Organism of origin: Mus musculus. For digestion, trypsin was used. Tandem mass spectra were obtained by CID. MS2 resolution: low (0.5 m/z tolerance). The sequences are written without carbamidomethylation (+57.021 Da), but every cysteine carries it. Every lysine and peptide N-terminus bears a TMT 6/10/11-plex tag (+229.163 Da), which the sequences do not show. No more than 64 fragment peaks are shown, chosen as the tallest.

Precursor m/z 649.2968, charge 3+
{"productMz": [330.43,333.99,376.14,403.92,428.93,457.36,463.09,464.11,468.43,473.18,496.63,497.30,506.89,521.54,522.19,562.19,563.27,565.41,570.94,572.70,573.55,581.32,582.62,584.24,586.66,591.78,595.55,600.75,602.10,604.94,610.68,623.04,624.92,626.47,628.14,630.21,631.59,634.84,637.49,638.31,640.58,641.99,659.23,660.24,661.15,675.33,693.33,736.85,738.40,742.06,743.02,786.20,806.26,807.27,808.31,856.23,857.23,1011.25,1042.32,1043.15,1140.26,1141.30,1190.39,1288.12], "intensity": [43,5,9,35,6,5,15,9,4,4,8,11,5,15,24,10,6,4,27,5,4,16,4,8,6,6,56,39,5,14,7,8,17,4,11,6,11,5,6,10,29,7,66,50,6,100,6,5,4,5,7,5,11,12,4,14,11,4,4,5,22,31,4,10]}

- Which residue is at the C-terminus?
  Arginine (R)

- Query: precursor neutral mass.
  M = (m/z − 1.00728) × 3 = 1944.869 Da.

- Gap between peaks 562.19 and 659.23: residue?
  Subtraction gives 97.04, which matches the residue mass of proline (P) (97.05).

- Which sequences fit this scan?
  - VDDDS[Phospho]LGEFPVSNSR (0.99)

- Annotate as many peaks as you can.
  m/z 330.43: y6++
m/z 376.14: y3
m/z 403.92: y7++
m/z 457.36: b7-H3PO4++
m/z 463.09: y4
m/z 496.63: y9++
m/z 522.19: b8-H3PO4++
m/z 562.19: y5
m/z 570.94: b8++
m/z 595.55: b9-H3PO4++
m/z 628.14: y11-NH3++ or y11-H2O++
m/z 659.23: y6
m/z 736.85: b12-H3PO4++
m/z 806.26: y7
m/z 856.23: b6-H3PO4
m/z 1011.25: b7
m/z 1042.32: b8-H3PO4
m/z 1140.26: b8

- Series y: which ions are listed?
  y3, y4, y5, y6, y7 and y9.

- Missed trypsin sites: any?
  Zero.